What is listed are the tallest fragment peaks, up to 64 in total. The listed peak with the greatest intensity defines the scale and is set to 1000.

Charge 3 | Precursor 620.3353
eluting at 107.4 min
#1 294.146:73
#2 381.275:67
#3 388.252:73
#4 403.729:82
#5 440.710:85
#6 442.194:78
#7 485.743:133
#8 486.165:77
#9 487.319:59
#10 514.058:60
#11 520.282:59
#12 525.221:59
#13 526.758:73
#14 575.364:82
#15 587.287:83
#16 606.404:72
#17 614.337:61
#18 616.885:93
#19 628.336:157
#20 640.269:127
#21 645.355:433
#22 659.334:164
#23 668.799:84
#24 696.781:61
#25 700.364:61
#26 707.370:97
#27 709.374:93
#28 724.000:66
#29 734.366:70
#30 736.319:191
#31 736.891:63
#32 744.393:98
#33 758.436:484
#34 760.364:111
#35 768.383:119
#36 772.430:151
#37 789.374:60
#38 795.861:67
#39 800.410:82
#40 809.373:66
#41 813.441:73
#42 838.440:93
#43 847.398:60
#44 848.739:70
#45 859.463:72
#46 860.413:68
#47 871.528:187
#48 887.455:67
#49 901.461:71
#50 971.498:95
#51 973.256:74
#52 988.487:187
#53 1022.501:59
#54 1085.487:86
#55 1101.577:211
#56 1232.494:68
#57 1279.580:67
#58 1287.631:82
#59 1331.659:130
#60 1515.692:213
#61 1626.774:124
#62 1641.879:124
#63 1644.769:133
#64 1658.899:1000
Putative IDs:
1) SISNKELSELIEQLQK	near certain
Mods: none | Monoisotopic mass: 1858.0048 Da | Intensity explained: 45% | Backbone bonds with an ion: 8 of 15 | Protein: Periplakin (PPL, O60437) | Organism: Homo sapiens | Precursor neutral mass: 1857.984 Da | Order not shown by the fragments: S1-I2, S3-E6, E12-Q13, L14-K16
Interpreted peaks: y3+ +LQK = 388.252; y5+ +EQ = 645.355; y6+ +I = 758.436; y7+ +L = 871.528; y14+ = 1658.899; b6+ = 659.334; b7+ +L = 772.430; b8+ +S = 859.463; b9+ +E = 988.487; b10+ +L = 1101.577; y5-NH3+ = 628.336; y14-NH3+ = 1641.879; b9-H2O++ = 485.743; precursor-H2O+++ = 614.337

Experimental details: The material is from Homo sapiens. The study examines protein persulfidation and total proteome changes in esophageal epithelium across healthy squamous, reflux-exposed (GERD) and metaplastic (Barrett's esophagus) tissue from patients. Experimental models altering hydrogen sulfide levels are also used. Conditions of this sample: material: esophageal biopsy. The protease here was trypsin. Instrument used: timsTOF Pro 2.